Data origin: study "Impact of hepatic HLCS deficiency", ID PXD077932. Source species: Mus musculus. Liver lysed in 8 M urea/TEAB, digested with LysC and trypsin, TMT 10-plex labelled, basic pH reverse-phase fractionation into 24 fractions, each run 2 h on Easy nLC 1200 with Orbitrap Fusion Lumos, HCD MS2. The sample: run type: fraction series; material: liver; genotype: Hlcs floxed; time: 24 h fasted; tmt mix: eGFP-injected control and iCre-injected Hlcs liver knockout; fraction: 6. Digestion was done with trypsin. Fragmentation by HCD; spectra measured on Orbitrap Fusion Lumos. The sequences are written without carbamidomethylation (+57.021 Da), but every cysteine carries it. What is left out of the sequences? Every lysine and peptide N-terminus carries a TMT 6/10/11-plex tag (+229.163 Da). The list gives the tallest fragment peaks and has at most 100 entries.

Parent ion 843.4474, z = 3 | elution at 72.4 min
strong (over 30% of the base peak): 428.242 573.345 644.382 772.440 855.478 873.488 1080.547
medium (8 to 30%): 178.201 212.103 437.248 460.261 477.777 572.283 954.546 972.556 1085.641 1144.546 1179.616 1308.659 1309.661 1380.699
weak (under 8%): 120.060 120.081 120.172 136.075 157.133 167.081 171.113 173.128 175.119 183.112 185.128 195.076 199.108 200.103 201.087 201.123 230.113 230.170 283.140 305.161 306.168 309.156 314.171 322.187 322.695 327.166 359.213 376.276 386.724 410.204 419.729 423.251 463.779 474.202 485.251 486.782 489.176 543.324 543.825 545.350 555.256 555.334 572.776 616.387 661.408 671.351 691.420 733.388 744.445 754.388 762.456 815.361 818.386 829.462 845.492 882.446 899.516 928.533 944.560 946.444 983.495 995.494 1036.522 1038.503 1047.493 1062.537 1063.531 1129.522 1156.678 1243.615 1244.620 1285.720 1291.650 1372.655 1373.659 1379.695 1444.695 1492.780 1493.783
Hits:
* ETLAQTVLAEVPTQM[+15.9949]VSYFR, probability 99%
Formula: C110[13C]4H183N26[15N]O35S
Calculated mass: 2527.3195 Da
Mass error: +0.3 ppm
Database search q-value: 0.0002
Organism: Mus musculus
Neutral mass: 2527.320 Da
Stretches of unproven order: none
Fragment assignments: 175.119 = y1; 322.187 = y2; 485.251 = y3; 572.283 = y4; 671.351 = y5; 818.386 = y6; 946.444 = y7; 1047.493 = y8; 1144.546 = y9; 572.776 = y9²⁺; 1243.615 = y10; 1372.655 = y11; 359.213 = b1; 460.261 = b2; 573.345 = b3; 644.382 = b4; 772.440 = b5; 873.488 = b6; 972.556 = b7; 1085.641 = b8; 1156.678 = b9; 1285.720 = b10; 305.161 = y2-NH3; 555.256 = y4-NH3; 754.388 = y6-CH4SO; 882.446 = y7-CH4SO; 983.495 = y8-CH4SO; 1080.547 = y9-CH4SO; 1179.616 = y10-CH4SO; 1308.659 = y11-CH4SO; 1379.695 = y12-CH4SO; 1492.780 = y13-CH4SO; 555.334 = b3-H2O; 855.478 = b6-H2O; 954.546 = b7-H2O; 545.350 = a3; 616.387 = a4; 744.445 = a5; 845.492 = a6; 944.560 = a7; 157.133 = LA-CO internal; 171.113 = PT-CO internal; 173.128 = TV-CO internal; 183.112 = TV-H2O internal; 185.128 = LA internal; 199.108 = PT internal; 200.103 = AQ internal; 201.087 = AE internal; 201.123 = TV internal; 212.103 = QT-H2O internal; 230.113 = QT internal; 309.156 = PTQ-H2O internal; 314.171 = LAE internal; 327.166 = PTQ internal; 474.202 = PTQM[+15.9949] internal; 120.081 = immonium F; 136.075 = immonium Y; 230.170 = intact tag; 1244.620 = y10 iso1; 1309.661 = y11-CH4SO iso1; 1373.659 = y11 iso1; 1380.699 = y12-CH4SO iso1; 1493.783 = y13-CH4SO iso1